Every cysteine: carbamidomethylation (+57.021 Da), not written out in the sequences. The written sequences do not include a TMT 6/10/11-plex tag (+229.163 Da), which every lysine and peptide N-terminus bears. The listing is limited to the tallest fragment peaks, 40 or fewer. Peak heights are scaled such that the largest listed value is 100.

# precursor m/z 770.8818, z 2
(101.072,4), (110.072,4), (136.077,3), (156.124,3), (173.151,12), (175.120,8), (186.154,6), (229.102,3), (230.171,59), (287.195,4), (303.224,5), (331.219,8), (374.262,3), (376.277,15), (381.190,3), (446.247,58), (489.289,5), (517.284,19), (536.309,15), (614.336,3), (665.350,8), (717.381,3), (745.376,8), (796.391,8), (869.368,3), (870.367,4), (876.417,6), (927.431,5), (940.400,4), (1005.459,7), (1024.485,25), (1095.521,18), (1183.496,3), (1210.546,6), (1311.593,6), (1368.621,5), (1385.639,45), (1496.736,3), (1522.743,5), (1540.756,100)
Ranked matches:
  TDAPMMECK (99%)
Molecular formula: C58[13C]8H111N13[15N]2O20S3 | Monoisotopic mass: 1539.7501 Da | Mass error: -0.7 ppm | Bond coverage: 8 of 8 | Source protein: Elongation factor Ts (tsf, Q0KA17) | Species: Cupriavidus necator | Measured neutral mass: 1539.749 Da | Residues the ladder does not order: none
Matched peaks:
(101.072,4) "unknown", (110.072,4) "unknown", (136.077,3) "unknown", (156.124,3) "unknown", (173.151,12) "unknown", (175.120,8) "unknown", (186.154,6) "unknown", (229.102,3) "internal-PM", (230.171,59) "whole tag", (287.195,4) "unknown", (303.224,5) "a1", (331.219,8) "b1", (374.262,3) "unknown", (376.277,15) "y1", (381.190,3) "unknown", (446.247,58) "b2", (489.289,5) "a3", (517.284,19) "b3", (536.309,15) "y2", (614.336,3) "b4", (665.350,8) "y3", (717.381,3) "a5", (745.376,8) "b5", (796.391,8) "y4", (869.368,3) "unknown", (870.367,4) "unknown", (876.417,6) "b6", (927.431,5) "y5", (940.400,4) "unknown", (1005.459,7) "b7", (1024.485,25) "y6", (1095.521,18) "y7", (1183.496,3) "unknown", (1210.546,6) "y8", (1311.593,6) "unknown", (1368.621,5) "unknown", (1385.639,45) "unknown", (1496.736,3) "unknown", (1522.743,5) "unknown", (1540.756,100) "precursor"

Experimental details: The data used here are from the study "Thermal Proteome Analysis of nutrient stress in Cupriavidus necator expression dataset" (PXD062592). Organism(s): Cupriavidus necator H16. Proteins were subjected to digestion with trypsin. Instrument | Q Exactive. Fragment m/z values are singly charged equivalents where a charge could be assigned, and as recorded otherwise.